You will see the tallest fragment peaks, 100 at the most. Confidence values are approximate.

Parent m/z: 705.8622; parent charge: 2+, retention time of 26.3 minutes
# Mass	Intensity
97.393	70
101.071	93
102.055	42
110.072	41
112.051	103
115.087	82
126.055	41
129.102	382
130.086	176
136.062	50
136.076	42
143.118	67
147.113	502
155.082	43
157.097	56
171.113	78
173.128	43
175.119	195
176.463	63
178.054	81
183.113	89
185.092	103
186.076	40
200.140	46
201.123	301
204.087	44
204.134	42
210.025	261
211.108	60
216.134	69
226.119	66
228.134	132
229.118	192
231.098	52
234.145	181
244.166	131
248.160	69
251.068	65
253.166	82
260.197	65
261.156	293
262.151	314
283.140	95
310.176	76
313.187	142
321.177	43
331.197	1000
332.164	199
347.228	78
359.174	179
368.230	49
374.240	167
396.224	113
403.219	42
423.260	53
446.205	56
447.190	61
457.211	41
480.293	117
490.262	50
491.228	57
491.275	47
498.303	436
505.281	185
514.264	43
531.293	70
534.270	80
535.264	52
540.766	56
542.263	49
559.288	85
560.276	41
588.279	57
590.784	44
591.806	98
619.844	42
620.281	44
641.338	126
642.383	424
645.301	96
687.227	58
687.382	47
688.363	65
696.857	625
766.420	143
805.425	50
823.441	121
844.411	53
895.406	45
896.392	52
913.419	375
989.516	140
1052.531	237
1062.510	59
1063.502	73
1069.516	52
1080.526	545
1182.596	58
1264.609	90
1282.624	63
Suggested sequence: EVLRPGNGPC(cam)PSK
How sure: 99%
Mods: carbamidomethylation on C10 | Chemical formula: C59H99N19O19S | Monoisotopic mass: 1409.7085 Da | Explained intensity: 55% | Bonds covered: 10 of 12 | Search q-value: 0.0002 | Protein match: peptidylprolyl isomerase (PLOB_00004983, A0ABN8QCA2) | Position in protein: 9-21 | Neutral mass: 1409.710 Da | Order not shown by the fragments: P5-N7
Assigned peaks: 102.055 a1 | 129.102 y1-H2O | 130.086 y1-NH3 | 147.113 y1 | 155.082 internal-PG | 157.097 internal-PS-CO | 185.092 internal-PS | 201.123 a2 | 211.108 b2-H2O | 216.134 y2-H2O | 229.118 b2 | 234.145 y2 | 313.187 y3-H2O | 331.197 y3 | 403.219 b8-H2O^2 | 457.211 y9^2 | 480.293 b4-H2O | 491.228 y4 | 498.303 b4 | 535.264 y10^2 | 540.766 b10^2 | 588.279 y5 | 591.806 y11^2 | 641.338 y12^2 | 645.301 y6 | 696.857 prec-H2O^2 | 766.420 b7 | 805.425 b8-H2O | 823.441 b8 | 895.406 y9-H2O | 896.392 y9-NH3 | 913.419 y9 | 1052.531 a10 | 1062.510 b10-H2O | 1063.502 b10-NH3 | 1069.516 y10 | 1080.526 b10 | 1182.596 y11 | 1264.609 b12

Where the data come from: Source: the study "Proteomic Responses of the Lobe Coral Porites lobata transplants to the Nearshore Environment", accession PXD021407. The sample originates from Porites lobata. Coral host S9 fraction in 6 M urea, centrifuged to remove zooxanthellae; reduced, alkylated, trypsin-digested; nanoLC C18 (5-35% acetonitrile, 90 min) on Q Exactive, top-20 DDA, triplicate injections, QC every 5th injection. Recorded for this sample: material: coral fragment; extract: host S9 post-mitochondrial protein fraction, tryptic digest. Proteolysis: trypsin. Instrument: Q Exactive; fragmentation: HCD.